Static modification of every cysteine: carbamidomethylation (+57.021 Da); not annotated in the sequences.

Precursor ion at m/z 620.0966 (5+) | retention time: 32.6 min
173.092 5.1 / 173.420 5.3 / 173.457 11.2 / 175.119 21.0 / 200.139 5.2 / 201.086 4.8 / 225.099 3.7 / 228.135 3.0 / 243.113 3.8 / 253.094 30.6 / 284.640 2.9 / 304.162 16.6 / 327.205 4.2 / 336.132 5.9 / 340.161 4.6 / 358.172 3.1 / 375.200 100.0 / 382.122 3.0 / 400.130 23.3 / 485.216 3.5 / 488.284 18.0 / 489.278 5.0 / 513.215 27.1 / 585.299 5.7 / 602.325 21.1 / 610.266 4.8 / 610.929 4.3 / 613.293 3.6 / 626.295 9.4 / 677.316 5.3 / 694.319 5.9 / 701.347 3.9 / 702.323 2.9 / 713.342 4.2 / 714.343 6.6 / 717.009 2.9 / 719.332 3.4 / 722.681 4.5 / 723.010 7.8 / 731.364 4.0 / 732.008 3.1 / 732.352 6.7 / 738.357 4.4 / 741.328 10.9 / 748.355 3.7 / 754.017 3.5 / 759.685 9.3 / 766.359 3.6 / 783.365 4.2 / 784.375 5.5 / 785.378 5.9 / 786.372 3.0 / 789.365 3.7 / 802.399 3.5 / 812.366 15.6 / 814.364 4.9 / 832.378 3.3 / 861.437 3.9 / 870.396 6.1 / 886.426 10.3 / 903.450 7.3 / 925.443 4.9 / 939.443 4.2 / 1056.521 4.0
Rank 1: DHM(ox)ILDALTDAYHNIHM(ox)GITAENIAER
Confidence: firm, 99%
PTMs: oxidation on M3 and oxidation on M17
Molecular formula: C131H206N38O45S2
Calculated mass: 3095.4441 Da
Mass error: +0.8 ppm
Explained intensity: 76%
Bond coverage: 18 of 26
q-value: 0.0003
Organism: Fusobacterium nucleatum
Measured neutral mass: 3095.447 Da
Ion assignments: int TA 173.092; y1 175.119; int NI-CO 200.139; int AE 201.086; a2 225.099; int NI 228.135; b2 253.094; y2 304.162; b3-CH4SO 336.132; y3-NH3 358.172; y3 375.200; b3-H2O 382.122; b3 400.130; a4 485.216; y4 488.284; b4 513.215; y5-NH3 585.299; y5 602.325; b5 626.295; b18+++ 694.319; y6-NH3 714.343; y6 731.364; b19+++ 732.008; b6 741.328; y14-NH3++ 784.375; y7-NH3 785.378; b21+++ 789.365; y7 802.399; b7 812.366; b22+++ 832.378; y15++ 861.437; b15++ 870.396; y8-NH3 886.426; y8 903.450; b8 925.443; y10-NH3 1056.521

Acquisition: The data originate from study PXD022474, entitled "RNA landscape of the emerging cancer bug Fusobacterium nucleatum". The specimen is from Fusobacterium nucleatum subsp. nucleatum ATCC 23726. Proteins alkylated, acetone precipitated and trypsin digested; peptides desalted and analysed by nano LC-MS/MS on an Orbitrap Fusion with PicoView ion source. Recorded for this sample: strain: ATCC 23726. The digest was prepared with trypsin. How were the spectra acquired? On Orbitrap Fusion, using HCD.